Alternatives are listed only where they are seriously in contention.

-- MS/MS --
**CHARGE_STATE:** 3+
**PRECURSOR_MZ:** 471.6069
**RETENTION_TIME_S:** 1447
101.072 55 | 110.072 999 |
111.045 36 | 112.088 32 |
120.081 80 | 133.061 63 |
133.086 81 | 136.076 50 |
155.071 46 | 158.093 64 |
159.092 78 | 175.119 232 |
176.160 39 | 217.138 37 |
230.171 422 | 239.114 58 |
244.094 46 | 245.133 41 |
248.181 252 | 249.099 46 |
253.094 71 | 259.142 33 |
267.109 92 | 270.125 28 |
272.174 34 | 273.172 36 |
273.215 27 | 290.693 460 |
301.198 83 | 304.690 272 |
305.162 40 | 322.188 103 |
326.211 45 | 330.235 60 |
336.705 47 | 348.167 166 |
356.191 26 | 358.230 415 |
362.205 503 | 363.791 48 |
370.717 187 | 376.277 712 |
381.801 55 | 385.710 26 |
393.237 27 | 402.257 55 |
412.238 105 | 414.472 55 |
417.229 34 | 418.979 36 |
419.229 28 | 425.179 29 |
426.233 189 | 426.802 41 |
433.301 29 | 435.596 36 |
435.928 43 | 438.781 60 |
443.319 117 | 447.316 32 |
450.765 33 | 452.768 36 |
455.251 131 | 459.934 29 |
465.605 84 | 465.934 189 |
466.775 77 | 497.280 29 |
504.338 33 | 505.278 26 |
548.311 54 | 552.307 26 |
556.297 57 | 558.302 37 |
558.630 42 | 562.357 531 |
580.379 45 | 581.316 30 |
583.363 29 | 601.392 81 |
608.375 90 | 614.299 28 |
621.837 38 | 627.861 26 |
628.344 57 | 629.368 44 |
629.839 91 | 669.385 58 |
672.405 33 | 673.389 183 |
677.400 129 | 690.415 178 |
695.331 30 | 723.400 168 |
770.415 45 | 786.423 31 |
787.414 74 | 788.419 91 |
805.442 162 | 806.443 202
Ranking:
1) [TMT6plex]-QIHDQWK[TMT6plex] (prob. 98%)
Formula: C59[13C]8H103N15[15N]2O16 | Error: +0.8 ppm | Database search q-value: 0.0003 | From protein: Glutamate carboxypeptidase 2 (Folh1, O35409) | Neutral mass: 1411.799 Da
Explained peaks:
101.072 → Imm-Q
110.072 → Imm-H
159.092 → Imm-W
230.171 → cleaved tag
244.094 → int(DQ)
253.094 → int(HD)
304.690 → b3^2
330.235 → a1
358.230 → b1
362.205 → b4^2
376.277 → y1
417.229 → b5-H2O^2
426.233 → b5^2
443.319 → a2
465.605 → precursor-H2O^3
465.934 → precursor-NH3^3
562.357 → y2
580.379 → a3
608.375 → b3
672.405 → y3-H2O
673.389 → y3-NH3
690.415 → y3
723.400 → b4
788.419 → y4-NH3
805.442 → y4

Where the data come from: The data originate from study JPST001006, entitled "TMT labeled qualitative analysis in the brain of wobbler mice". Origin (species): Mus musculus. The study compares brain proteomes of wobbler mice, a model of amyotrophic lateral sclerosis (ALS), with wild-type littermates. Samples were TMT-labelled, pooled and fractionated at high pH; each run is one fraction of the pooled mixture. Sample conditions: material: brain; tmt mix: wobbler and wild type; fraction: 12. Cleaved with trypsin. Acquisition instrument: Q Exactive.